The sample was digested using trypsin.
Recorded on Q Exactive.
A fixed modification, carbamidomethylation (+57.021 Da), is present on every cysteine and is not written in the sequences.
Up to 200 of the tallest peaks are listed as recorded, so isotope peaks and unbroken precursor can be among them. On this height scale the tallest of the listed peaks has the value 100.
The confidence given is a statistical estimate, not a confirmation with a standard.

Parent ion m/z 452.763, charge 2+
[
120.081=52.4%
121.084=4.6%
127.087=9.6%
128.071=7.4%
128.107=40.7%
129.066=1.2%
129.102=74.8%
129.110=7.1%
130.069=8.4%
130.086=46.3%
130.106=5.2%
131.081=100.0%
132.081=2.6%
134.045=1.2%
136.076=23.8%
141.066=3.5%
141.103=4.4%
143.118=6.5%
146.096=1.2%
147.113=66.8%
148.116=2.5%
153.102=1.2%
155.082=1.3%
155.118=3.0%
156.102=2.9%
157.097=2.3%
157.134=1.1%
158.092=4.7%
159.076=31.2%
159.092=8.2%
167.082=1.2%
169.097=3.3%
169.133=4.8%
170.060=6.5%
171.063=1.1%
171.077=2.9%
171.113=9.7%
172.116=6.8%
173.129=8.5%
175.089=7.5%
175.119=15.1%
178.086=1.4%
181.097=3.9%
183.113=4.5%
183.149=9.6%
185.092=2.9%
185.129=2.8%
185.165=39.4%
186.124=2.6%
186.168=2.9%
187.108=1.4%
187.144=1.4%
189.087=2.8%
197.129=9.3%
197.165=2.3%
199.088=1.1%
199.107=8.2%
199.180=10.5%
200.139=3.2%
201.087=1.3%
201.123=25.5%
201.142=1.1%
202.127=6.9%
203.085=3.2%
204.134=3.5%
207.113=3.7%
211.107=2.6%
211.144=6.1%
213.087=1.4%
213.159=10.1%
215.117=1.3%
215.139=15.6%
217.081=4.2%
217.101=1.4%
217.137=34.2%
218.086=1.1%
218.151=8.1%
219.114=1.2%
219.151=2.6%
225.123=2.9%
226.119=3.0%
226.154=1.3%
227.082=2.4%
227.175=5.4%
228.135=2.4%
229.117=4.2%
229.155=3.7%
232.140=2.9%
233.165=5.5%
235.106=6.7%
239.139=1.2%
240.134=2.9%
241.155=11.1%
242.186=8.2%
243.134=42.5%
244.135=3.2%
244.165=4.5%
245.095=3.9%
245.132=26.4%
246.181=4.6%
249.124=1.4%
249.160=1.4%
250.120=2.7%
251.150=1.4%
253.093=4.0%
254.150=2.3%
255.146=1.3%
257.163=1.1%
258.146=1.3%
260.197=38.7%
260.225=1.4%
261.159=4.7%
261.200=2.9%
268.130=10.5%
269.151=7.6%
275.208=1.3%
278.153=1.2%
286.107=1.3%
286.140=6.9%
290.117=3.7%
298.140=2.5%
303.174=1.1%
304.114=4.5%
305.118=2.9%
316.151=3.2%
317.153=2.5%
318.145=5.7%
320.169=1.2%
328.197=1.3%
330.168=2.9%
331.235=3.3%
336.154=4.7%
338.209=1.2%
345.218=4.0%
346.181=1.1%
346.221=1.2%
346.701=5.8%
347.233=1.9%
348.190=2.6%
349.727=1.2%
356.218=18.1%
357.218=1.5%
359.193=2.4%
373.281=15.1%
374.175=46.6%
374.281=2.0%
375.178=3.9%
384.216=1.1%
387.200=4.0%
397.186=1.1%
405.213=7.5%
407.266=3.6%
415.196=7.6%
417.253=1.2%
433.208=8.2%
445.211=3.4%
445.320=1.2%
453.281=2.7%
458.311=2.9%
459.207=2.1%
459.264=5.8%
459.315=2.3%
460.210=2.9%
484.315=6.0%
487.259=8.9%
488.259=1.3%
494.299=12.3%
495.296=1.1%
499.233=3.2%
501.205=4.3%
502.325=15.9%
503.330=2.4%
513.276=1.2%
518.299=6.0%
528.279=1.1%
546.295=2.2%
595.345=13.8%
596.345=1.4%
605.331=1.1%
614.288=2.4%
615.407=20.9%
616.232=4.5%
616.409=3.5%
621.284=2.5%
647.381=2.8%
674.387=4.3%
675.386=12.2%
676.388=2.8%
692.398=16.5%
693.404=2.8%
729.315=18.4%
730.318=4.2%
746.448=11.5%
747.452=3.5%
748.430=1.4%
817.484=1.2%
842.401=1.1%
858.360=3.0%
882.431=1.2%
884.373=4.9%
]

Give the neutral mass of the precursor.
The m/z less the proton mass (1.00728), all multiplied by 2, is 903.511 Da.

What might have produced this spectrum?
SAMIEILK
ID confidence: secure, 99%

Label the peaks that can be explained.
{"147.113": "y1", "260.197": "y2", "373.281": "y3", "502.325": "y4", "615.407": "y5", "746.448": "y6", "817.484": "y7", "159.076": "b2", "290.117": "b3", "129.102": "y1-H2O", "130.086": "y1-NH3", "242.186": "y2-H2O", "484.315": "y4-H2O", "141.066": "b2-H2O", "131.081": "a2", "338.209": "int(IEI-H2O)", "356.218": "int(IEI)", "374.175": "int(MIE)", "445.211": "int(AMIE)", "487.259": "int(MIEI)", "148.116": "y1+i", "261.200": "y2+i", "357.218": "int(IEI)+i", "374.281": "y3+i", "375.178": "int(MIE)+i", "488.259": "int(MIEI)+i", "503.330": "y4+i", "616.409": "y5+i", "747.452": "y6+i"}

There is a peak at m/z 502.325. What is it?
m/z 502.325 is assigned as y4, that is, the last 4 residues (EILK), charge 1+.

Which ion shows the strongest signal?
m/z 131.081, ion a2, the first 2 residues (SA), charge 1+, minus CO.

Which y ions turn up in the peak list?
y1, y2, y3, y4, y5, y6 and y7.

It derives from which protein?
Oligopeptide/dipeptide ABC transporter, permease protein (TDE_1070, F7ITG6), residues 227 to 234.